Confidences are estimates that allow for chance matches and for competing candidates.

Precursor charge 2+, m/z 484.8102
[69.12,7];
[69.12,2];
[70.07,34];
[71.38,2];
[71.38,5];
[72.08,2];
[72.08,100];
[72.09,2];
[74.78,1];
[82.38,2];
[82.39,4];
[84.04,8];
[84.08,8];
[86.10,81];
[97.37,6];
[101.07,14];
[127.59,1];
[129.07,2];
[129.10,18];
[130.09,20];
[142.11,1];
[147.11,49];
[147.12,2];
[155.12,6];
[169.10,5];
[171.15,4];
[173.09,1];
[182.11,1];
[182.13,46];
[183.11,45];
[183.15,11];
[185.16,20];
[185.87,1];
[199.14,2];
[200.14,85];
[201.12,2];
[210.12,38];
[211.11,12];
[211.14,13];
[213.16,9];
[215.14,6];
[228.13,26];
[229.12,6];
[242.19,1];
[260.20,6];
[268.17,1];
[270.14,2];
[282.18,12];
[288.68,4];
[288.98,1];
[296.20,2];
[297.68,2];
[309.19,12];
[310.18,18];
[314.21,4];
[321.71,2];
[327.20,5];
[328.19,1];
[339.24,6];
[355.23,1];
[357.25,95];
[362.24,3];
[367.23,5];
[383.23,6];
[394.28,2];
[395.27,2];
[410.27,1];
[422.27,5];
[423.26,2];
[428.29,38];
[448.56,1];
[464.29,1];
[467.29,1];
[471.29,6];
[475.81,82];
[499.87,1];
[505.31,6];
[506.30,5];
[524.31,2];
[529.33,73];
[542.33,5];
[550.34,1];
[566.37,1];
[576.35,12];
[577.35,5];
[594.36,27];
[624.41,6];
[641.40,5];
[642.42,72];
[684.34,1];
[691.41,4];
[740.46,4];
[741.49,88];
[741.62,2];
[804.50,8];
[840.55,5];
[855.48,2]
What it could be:
- QVVLTAPIK: 0.99
Mods: none | Molecular formula: C45H81N11O12 | Calculated monoisotopic mass: 967.6066 Da | Error: -0.8 ppm | Matched intensity: 83% | Bonds covered: 8 of 8 | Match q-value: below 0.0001 | Protein: Large ribosomal subunit protein bL9 (rplI, A1B0F6) | Residues: 113-121 | Organism: Paracoccus denitrificans | Neutral mass: 967.606 Da | Residues whose order the peaks leave open: none
Peaks accounted for: y1 = 147.11 | y2 = 260.20 | y3 = 357.25 | y4 = 428.29 | y5 = 529.33 | y6 = 642.42 | y6^2+ = 321.71 | y7 = 741.49 | y8 = 840.55 | b2 = 228.13 | b3 = 327.20 | y1-H2O = 129.10 | y1-NH3 = 130.09 | y2-H2O = 242.19 | y3-H2O = 339.24 | y4-H2O = 410.27 | y6-H2O = 624.41 | y7-H2O^2+ = 362.24 | b2-H2O = 210.12 | b2-NH3 = 211.11 | b3-H2O = 309.19 | b3-NH3 = 310.18 | b4-H2O = 422.27 | b4-NH3 = 423.26 | b5-NH3 = 524.31 | b6-H2O = 594.36 | b8-H2O = 804.50 | a1 = 101.07 | a2 = 200.14 | precursor-H2O^2+ = 475.81 | int AP = 169.10 | int VV-CO = 171.15 | int TA = 173.09 | int PI-CO = 183.15 | int VL-CO = 185.16 | int VV = 199.14 | int PI = 211.14 | int VL = 213.16 | int LT = 215.14 | int TAP = 270.14 | int API = 282.18 | int VLT-H2O = 296.20 | int VLT = 314.21 | int LTAP = 383.23 | imm. P = 70.07 | imm. V = 72.08 | imm. Q-NH3 = 84.04 | imm. K-NH3 = 84.08 | imm. L/I = 86.10

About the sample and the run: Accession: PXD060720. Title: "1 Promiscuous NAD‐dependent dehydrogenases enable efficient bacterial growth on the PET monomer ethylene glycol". The origin of the sample is Paracoccus denitrificans SD1. The sample: material: cells. For digestion, trypsin was used. Instrument and fragmentation method: Orbitrap Exploris 480, HCD.